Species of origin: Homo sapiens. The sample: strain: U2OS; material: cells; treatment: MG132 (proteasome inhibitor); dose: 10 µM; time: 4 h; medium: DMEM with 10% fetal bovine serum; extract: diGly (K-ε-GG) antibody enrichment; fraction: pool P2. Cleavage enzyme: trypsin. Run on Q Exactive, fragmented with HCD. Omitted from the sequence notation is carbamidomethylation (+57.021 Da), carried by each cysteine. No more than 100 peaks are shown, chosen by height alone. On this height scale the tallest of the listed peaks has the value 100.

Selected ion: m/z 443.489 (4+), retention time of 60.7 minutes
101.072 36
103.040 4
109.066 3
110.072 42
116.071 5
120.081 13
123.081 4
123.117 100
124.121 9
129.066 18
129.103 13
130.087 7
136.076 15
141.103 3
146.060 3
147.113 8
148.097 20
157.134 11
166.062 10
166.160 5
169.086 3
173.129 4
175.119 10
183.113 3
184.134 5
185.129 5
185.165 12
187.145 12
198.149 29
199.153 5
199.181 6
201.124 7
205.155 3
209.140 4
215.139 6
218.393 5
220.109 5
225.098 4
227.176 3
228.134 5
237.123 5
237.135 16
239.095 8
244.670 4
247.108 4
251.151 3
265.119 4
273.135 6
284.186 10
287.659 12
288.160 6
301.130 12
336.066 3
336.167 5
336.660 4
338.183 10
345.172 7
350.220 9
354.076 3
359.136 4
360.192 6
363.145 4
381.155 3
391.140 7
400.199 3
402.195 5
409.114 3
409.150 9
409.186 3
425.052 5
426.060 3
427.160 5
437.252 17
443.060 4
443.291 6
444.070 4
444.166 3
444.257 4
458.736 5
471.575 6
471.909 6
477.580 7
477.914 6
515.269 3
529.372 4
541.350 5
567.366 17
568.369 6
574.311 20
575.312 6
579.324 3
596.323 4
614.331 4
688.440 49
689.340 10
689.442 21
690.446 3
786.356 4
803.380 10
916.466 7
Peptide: GAIVHYTILNN[+0.9840]HVYR [near certain, 98%]
Calculated mass: 1769.9213 Da
Cleavages seen: 9 of 14
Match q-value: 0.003
Taxon: Homo sapiens
Observed mass: 1769.927 Da
Ions assigned:
H immonium 110.072
a2 101.072
y4 574.311
b2 129.066
y3 437.252
Y immonium 136.076
y4++ 287.659
y2 338.183
y1 175.119
y5 689.340
y6 803.380
IVH internal 350.220
y11+++ 477.580
y5++ 345.172
y7 916.466
y4 13C 575.312
y11+++ 13C 477.914
y4++ 13C 288.160
y7++ 458.736
y6++ 402.195
y6-NH3 786.356
y5-NH3++ 336.660
VHY internal 400.199